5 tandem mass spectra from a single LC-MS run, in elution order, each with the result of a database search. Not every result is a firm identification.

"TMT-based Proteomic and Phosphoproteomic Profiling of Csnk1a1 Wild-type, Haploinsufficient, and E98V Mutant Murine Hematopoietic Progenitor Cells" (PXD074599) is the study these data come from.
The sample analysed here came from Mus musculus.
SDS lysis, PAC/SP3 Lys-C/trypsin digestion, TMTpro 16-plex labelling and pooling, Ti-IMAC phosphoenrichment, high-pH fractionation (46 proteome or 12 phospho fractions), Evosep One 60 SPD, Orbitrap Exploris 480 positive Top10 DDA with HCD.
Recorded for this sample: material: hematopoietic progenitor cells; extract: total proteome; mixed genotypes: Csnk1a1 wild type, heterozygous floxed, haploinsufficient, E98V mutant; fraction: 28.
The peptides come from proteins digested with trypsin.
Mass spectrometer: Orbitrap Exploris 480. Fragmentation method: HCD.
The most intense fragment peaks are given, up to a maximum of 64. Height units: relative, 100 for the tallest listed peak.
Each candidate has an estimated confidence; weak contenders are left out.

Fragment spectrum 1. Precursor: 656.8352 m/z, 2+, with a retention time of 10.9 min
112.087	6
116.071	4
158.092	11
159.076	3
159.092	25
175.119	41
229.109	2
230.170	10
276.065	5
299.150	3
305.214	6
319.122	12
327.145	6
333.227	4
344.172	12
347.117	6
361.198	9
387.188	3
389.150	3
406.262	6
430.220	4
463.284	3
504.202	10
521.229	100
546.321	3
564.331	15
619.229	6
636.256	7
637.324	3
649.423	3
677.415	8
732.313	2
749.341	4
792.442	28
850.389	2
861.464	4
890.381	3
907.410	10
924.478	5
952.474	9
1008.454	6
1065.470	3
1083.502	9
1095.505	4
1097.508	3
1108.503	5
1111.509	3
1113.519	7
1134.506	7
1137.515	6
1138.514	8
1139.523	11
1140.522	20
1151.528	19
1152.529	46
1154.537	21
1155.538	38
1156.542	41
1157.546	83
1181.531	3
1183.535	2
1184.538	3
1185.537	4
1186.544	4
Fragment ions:
  112.09 Imm-R-NH3
  158.09 y1-NH3
  159.08 GT internal
  159.09 Imm-W
  175.12 y1
  276.07 DC[+57.0215] internal
  305.21 intact tag
  319.12 C[+57.0215]W-CO internal
  344.17 y2-NH3
  347.12 C[+57.0215]W internal
  361.20 y2
  387.19 GTLD internal
  389.15 LDC[+57.0215] internal
  406.26 b1
  463.28 b2
  504.20 y3-NH3
  521.23 y3
  546.32 b3-H2O
  564.33 b3
  619.23 y4-NH3
  636.26 y4
  649.42 a4
  677.42 b4
  732.31 y5-NH3
  749.34 y5
  792.44 b5
  850.39 y6
  890.38 y7-NH3
  907.41 y7
  924.48 a6
  952.47 b6
Best match: [+304.2071]-TGTLDC[+57.0215]WR
Estimated probability: 0.99
Alternative assignments: none in contention
Formula: C50[13C]7H90N14[15N]2O17S
Matched intensity: 48%
Neutral mass: 1311.656 Da

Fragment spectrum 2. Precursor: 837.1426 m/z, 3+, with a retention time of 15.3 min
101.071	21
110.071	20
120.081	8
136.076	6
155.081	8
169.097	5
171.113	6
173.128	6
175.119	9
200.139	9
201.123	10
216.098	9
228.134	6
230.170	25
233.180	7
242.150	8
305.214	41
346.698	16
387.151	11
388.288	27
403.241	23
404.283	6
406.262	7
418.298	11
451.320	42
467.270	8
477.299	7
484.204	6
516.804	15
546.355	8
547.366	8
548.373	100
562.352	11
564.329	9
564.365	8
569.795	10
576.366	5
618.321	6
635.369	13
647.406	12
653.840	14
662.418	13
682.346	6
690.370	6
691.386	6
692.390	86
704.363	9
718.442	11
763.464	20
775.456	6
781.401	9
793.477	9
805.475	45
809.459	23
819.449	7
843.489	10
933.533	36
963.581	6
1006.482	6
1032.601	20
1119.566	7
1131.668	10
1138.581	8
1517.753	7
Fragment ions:
  101.07 Imm-Q
  305.21 intact tag
  451.32 y1
  548.37 a3
  576.37 b3
  647.41 b4
  718.44 b5
  775.46 b6
  793.48 y4
Best match: [+304.2071]-SLAAAGSGTDAQVALVNEVK[+304.2071]
Estimated probability: 0.55
Alternative assignments: none in contention
Neutral mass: 2508.406 Da

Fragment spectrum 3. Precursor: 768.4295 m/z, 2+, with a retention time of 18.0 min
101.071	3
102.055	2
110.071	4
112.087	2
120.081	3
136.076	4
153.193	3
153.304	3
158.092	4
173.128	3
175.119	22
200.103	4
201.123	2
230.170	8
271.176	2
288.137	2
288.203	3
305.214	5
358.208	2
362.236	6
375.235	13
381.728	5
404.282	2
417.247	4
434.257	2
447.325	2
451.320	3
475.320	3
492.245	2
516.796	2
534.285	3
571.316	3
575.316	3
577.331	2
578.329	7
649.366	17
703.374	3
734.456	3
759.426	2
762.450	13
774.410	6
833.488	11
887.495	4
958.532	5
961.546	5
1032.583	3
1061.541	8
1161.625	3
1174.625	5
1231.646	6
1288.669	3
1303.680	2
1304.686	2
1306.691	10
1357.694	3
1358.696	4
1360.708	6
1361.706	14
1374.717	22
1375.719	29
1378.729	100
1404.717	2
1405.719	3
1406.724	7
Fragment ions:
  101.07 Imm-Q
  102.06 Imm-E
  112.09 Imm-R-NH3
  158.09 y1-NH3
  175.12 y1
  271.18 y2-NH3
  288.14 LCA internal
  288.20 y2
  305.21 intact tag
  358.21 y3-NH3
  362.24 b1
  375.24 y3
  447.33 a2
  475.32 b2
  575.32 y5
  578.33 b3
  649.37 b4
  703.37 y6
  734.46 a5
  759.43 precursor-H2O++
  762.45 b5
  774.41 y7
  833.49 b6
  887.50 y8
  958.53 y9
  961.55 b7
  1032.58 b8
  1061.54 y10
  1161.63 b9
  1174.63 y11
Best match: [+304.2071]-GLCAIAQAESLR
Estimated probability: 0.99
Alternative assignments: none in contention
Formula: C59[13C]7H115N17[15N]2O20S
Matched intensity: 38%
Source protein: Small ribosomal subunit protein uS3 (Rps3, P62908)
Location: 95-106
Neutral mass: 1534.844 Da

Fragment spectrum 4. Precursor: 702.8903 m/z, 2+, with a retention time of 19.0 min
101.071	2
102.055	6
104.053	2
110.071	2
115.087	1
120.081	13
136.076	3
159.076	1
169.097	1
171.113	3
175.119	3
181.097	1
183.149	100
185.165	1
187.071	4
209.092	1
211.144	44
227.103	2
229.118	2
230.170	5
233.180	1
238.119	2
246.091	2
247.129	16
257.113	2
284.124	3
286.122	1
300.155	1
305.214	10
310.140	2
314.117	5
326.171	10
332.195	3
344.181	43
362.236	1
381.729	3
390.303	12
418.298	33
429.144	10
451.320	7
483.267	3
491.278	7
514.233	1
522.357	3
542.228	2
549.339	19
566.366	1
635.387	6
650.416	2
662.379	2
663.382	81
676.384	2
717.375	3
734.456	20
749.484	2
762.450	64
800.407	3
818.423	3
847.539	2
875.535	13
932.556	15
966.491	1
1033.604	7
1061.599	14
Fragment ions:
  102.06 Imm-E
  104.05 Imm-M
  159.08 GE-CO internal
  171.11 IG internal
  183.15 PI-CO internal
  187.07 GE internal
  209.09 EP-H2O internal
  211.14 PI internal
  227.10 EP internal
  229.12 y2-H2O
  246.09 MN internal
  247.13 y2
  284.12 GEP internal
  300.16 IGE internal
  305.21 intact tag
  326.17 y3-H2O
  344.18 y3
  390.30 a1
  418.30 b1
  549.34 b2
  635.39 a3
  663.38 b3
  734.46 a4
  762.45 b4
  847.54 a5
  875.54 b5
  932.56 b6
  1033.60 a7
  1061.60 b7
Best match: [+304.2071]-IMNVIGEPID
Estimated probability: 0.99
Alternative assignments: none in contention
Formula: C56[13C]7H106N12[15N]2O19S
Matched intensity: 84%
Source protein: ATP synthase F(1) complex catalytic subunit beta, mitochondrial (Atp5f1b, P56480)
Location: 144-153
Neutral mass: 1403.766 Da

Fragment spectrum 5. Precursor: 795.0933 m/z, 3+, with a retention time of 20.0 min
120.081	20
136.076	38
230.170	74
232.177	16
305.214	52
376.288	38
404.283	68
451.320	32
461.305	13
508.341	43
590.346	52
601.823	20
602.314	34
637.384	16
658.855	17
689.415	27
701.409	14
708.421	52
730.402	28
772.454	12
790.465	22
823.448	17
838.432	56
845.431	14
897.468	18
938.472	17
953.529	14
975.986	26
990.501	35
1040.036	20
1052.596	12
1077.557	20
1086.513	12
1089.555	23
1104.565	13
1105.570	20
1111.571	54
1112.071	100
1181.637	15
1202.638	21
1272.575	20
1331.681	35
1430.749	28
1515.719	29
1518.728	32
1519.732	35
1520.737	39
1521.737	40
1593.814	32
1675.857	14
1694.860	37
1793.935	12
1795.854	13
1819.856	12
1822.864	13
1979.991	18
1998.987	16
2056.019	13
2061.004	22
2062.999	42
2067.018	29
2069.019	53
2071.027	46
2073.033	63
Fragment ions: -
Best match: no peptide assigned
Neutral mass: 2382.258 Da